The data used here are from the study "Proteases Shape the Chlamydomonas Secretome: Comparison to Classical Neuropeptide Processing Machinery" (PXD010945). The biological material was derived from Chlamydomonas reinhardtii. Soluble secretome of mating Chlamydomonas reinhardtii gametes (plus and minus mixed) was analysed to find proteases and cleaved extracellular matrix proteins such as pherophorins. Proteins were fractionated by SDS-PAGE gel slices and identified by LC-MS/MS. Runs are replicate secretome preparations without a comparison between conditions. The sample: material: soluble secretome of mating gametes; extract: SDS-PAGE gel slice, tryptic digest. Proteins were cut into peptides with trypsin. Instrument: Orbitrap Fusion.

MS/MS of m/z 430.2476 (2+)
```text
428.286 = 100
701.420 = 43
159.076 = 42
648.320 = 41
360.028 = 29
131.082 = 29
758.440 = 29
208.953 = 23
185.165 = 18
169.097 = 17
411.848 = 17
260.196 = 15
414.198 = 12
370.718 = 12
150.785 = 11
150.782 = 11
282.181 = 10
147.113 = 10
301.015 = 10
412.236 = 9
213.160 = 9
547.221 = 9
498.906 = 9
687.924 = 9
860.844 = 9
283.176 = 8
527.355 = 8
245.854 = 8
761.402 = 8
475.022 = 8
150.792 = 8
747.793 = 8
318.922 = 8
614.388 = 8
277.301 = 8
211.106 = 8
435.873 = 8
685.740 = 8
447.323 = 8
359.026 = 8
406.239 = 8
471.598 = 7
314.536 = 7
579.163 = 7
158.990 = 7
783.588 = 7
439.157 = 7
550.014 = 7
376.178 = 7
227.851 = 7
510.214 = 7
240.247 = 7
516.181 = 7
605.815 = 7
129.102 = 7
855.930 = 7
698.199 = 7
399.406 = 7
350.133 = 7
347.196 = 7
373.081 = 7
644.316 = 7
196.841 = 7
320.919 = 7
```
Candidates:
- TGSSVPAIK	99%
Mods: none
Chemical formula: C37H66N10O13
Calculated monoisotopic mass: 858.4811 Da
Error: -0.5 ppm
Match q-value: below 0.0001
Order not shown by the fragments: P6-A7
Annotated peaks:
129.102: y1-H2O+
131.082: a2+
147.113: y1+
159.076: b2+
260.196: y2+
282.181: internal PAI
370.718: y8-H2O++
414.198: b5-H2O+
428.286: y4+
527.355: y5+
614.388: y6+
701.420: y7+
758.440: y8+